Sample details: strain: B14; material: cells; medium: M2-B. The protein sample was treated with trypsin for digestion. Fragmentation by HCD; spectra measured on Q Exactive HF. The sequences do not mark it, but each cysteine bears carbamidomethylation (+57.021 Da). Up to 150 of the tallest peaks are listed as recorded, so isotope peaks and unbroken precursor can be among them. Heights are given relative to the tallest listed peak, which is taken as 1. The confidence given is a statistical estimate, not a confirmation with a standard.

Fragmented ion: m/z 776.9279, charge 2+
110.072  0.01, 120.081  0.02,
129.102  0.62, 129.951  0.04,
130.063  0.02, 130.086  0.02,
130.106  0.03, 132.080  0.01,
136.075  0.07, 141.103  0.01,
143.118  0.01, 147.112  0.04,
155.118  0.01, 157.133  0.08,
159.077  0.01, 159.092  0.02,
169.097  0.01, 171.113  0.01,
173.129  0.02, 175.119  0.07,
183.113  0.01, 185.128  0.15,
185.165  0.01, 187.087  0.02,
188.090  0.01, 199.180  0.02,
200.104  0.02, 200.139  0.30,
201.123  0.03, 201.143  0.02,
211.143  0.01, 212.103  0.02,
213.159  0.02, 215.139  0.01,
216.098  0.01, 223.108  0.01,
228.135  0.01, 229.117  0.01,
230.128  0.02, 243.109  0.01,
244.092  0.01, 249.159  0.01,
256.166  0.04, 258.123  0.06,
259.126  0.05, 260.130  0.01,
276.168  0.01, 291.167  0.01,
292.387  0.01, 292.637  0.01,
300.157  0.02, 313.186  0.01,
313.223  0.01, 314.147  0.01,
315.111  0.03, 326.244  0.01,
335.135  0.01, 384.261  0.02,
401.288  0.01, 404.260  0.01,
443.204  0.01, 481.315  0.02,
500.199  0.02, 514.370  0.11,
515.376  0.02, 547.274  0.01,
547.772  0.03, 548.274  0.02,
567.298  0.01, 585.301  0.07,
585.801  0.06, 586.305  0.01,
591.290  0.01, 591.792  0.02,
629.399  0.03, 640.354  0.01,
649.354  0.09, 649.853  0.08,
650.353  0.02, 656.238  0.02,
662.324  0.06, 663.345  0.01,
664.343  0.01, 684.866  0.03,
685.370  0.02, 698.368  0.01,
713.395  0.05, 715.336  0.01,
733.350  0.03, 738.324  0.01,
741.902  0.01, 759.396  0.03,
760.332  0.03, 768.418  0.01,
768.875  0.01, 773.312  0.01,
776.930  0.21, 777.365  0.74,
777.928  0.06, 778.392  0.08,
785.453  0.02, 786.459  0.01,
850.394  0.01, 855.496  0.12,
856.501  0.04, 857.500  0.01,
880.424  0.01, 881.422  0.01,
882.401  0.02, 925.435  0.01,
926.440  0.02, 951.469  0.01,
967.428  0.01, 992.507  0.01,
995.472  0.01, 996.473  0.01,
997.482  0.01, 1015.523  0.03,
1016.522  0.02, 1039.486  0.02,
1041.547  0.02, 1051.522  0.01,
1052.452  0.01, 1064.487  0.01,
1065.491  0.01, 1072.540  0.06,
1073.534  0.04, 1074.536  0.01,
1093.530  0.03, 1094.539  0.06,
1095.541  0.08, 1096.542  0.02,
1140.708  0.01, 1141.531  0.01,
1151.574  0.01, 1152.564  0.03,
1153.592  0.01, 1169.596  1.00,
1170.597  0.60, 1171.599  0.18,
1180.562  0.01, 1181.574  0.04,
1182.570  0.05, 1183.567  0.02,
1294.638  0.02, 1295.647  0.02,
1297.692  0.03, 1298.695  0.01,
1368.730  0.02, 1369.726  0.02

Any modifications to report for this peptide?
No, none to report.

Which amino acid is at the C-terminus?
R (arginine).

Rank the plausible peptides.
ALAKPGCPEDLILR (high)

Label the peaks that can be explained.
1169.596 -> y10; 1170.597 -> y10 M+1; 200.139 -> internal AK; 776.930 -> prec(2+); 1171.599 -> y10 M+2; 185.128 -> b2; 855.496 -> y7; 514.370 -> y4; 649.354 -> y11(2+); 157.133 -> a2; 649.853 -> y11(2+) M+1; 585.301 -> y10(2+); 175.119 -> y1; 1072.540 -> y9; 585.801 -> y10(2+) M+1; 256.166 -> b3; 856.501 -> y7 M+1; 1073.534 -> y9 M+1; 684.866 -> y12(2+); 315.111 -> internal PGC; 1297.692 -> y11; 629.399 -> y5; 201.123 -> internal DL-28; 1152.564 -> b11; 1015.523 -> y8; 515.376 -> y4 M+1; 201.143 -> internal AK M+1; 650.353 -> y11(2+) M+2; 1016.522 -> y8 M+1; 481.315 -> b5; 1369.726 -> y12 M+1; 685.370 -> y12(2+) M+1; 1368.730 -> y12; 1039.486 -> b10; 656.238 -> internal PGCPED; 384.261 -> b4; 586.305 -> y10(2+) M+2; 1074.536 -> y9 M+2; 313.223 -> internal LAK; 768.418 -> prec-17(2+); 443.204 -> internal KPGC; 229.117 -> internal DL; 1151.574 -> y10-18; 401.288 -> y3; 857.500 -> y7 M+2; 1298.695 -> y11 M+1; 698.368 -> b7